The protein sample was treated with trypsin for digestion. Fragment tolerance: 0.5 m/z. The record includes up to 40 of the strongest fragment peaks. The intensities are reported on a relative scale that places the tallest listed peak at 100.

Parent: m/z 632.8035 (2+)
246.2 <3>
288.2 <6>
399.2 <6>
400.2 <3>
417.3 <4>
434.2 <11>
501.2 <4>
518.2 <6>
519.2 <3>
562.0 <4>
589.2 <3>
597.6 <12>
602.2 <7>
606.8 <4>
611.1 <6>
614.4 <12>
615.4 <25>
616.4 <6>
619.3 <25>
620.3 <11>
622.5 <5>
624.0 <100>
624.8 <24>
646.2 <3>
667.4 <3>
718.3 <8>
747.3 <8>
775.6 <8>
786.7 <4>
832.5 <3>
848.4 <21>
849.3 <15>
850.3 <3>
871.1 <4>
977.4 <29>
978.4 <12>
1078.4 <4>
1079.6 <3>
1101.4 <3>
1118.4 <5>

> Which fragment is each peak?
246.2  y2
434.2  y4
619.3  y6
747.3  y7
848.4  y8
977.4  y9
1078.4  y10
288.2  b2
518.2  b4
646.2  b5
1118.4  b10
602.2  y6-NH3
399.2  b3-H2O
1101.4  b10-NH3
624.0  p-H2O++
620.3  y6 M+1
849.3  y8 M+1
978.4  y9 M+1
1079.6  y10 M+1

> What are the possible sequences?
{"WTETQGQGMVK": "confident"}

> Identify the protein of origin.
Ferrochelatase (A0A8W8P4L2), residues 116 to 126; number of other genes with the same peptide: 5.

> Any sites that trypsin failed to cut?
None were missed.